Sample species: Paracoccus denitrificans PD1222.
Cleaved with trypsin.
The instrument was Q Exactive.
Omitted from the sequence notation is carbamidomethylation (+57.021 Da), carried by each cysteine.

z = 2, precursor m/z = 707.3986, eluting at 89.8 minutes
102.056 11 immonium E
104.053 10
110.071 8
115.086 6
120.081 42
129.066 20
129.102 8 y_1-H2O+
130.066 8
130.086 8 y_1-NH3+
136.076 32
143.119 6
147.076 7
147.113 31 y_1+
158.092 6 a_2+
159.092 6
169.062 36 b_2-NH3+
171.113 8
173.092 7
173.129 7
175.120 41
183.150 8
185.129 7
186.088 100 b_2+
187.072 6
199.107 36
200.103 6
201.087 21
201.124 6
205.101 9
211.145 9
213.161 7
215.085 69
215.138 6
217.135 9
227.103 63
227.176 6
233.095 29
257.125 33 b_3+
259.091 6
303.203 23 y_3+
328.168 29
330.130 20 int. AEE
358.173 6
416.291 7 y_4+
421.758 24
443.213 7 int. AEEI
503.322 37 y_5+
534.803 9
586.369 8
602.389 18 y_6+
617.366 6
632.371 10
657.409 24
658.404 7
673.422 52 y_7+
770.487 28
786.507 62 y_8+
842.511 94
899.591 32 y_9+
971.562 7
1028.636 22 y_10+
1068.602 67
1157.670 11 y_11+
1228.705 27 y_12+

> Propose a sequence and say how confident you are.
GQAEEIIAVSIGVK, 99%

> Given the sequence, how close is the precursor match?
The calculated m/z equals 707.4010; accordingly, the error equals -3.4 ppm.

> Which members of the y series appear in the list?
y1, y3, y4, y5, y6, y7, y8, y9, y10, y11 and y12.

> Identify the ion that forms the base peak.
The annotation at m/z 186.088 is b_2+, which stands for the first 2 residues (GQ), charge 1+.